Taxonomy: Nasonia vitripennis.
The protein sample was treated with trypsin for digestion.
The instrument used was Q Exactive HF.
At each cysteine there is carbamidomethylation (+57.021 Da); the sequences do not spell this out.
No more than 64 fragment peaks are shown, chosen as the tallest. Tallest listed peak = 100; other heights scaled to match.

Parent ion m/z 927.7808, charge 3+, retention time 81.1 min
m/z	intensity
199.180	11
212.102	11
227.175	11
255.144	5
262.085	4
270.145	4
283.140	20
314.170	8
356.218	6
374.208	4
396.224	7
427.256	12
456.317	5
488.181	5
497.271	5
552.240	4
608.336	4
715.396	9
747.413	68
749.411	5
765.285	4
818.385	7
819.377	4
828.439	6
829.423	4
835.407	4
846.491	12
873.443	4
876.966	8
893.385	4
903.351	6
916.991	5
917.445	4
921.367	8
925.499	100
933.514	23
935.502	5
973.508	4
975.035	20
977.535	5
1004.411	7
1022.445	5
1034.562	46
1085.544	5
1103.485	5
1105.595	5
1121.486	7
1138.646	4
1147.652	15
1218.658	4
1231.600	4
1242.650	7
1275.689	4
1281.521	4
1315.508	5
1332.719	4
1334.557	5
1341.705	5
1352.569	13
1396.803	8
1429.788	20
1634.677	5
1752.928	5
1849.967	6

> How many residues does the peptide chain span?
Number of residues: 28.

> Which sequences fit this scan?
1. GPM(ox)ADGGYGVTVCAPGGAITSVPNFTLR (confident)

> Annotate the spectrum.
212.102  PN internal
283.140  APGG internal
374.208  y(6)^2
396.224  PGGAI internal
488.181  b(5)
497.271  PGGAIT internal
715.396  y(14)^2
747.413  y(6)
765.285  b(8)
846.491  y(7)
893.385  a(10)
903.351  b(10)-H2O
921.367  b(10)
933.514  y(8)
1004.411  b(11)-H2O
1022.445  b(11)
1034.562  y(9)
1103.485  b(12)-H2O
1121.486  b(12)
1147.652  y(10)
1231.600  y(25)-H2O^2
1275.689  y(12)
1281.521  b(13)
1332.719  y(13)
1334.557  b(14)-H2O
1352.569  b(14)
1429.788  y(14)
1634.677  b(18)
Probably mixed in: AFENM(ox)LIVPPGSGIVHQVNLEYLAR (3+), giving y(8) 977.535, y(9) 1105.595, y(10) 1242.650, y(16) 1752.928